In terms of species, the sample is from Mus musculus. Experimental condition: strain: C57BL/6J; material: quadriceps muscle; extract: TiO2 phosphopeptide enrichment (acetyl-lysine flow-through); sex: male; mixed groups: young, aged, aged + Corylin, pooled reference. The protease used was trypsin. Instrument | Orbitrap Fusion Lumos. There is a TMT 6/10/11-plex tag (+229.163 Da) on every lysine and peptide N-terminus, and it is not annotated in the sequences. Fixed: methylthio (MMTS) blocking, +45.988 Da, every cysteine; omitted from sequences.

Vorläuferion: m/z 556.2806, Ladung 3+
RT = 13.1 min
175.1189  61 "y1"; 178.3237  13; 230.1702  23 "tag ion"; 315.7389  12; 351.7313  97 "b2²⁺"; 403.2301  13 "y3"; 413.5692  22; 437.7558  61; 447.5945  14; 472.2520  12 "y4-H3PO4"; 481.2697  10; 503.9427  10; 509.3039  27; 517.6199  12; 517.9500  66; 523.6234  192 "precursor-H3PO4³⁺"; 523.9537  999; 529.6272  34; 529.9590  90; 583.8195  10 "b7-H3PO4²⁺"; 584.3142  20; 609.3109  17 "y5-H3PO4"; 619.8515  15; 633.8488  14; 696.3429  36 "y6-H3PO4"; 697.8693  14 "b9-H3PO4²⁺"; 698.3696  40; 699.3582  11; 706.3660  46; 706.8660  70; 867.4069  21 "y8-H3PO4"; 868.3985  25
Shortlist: {"KDGNSHS[+79.9663]VER": 0.90, "KDGNS[+79.9663]HSVER": 0.05}
The doubt is over which residue is modified.
Formula: C60[13C]8H114N19[15N]2O25P; Monoisotopic mass: 1665.8241 Da; From protein: Pre-B-cell leukemia transcription factor-interacting protein 1 (Pbxip1, Q3TVI8); Residues: 544-553; Organism: Mus musculus